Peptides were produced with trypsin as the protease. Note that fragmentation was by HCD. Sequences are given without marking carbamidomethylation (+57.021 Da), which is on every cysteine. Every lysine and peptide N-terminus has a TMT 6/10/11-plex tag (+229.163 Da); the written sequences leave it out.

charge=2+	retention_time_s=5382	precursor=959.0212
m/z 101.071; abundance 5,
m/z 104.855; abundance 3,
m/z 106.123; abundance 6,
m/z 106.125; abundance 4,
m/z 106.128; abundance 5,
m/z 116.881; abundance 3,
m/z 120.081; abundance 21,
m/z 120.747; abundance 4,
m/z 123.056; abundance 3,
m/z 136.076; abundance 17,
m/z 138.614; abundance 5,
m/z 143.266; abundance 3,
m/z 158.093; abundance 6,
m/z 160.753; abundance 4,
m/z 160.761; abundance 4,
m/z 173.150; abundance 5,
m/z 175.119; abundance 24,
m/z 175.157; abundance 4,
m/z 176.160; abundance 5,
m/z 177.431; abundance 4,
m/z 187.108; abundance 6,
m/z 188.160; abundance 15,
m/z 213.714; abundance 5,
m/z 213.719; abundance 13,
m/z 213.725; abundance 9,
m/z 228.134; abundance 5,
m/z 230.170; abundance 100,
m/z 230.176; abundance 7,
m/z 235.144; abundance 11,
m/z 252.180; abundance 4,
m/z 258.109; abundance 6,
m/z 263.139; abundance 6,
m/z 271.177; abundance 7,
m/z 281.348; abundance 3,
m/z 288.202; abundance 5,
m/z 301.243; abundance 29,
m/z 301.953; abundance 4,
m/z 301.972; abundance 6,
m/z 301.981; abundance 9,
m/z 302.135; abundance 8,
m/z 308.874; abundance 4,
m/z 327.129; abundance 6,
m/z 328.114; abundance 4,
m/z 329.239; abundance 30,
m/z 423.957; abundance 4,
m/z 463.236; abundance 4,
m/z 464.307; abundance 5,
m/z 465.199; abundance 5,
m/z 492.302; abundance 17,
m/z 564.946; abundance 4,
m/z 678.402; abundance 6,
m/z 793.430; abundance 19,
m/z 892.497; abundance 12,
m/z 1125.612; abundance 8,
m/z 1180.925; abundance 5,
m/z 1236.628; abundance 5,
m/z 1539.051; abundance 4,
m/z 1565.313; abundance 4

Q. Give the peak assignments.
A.
y1 +R 175.119
y2 +I 288.202
b1 +V 329.239
b2 +Y 492.302
b4 +VS 678.402
b5 +D 793.430
b6 +V 892.497
b9 +QES 1236.628
y1-NH3 158.093
y2-NH3 271.177
a1 301.243
a2 464.307
int. VSD 302.135
int. YVSD 465.199
imm(Q) 101.071
imm(F) 120.081
imm(Y) 136.076
intact tag 230.170

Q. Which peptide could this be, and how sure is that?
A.
  VYVSDVQESVFFIR (confidence 0.99)

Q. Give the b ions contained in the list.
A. b1, b2, b4, b5, b6 and b9.

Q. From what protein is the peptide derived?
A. Splicing factor 3B subunit 3 (Sf3b3, Q9W0M7), residues 1010 to 1023.

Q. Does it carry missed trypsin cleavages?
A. Zero.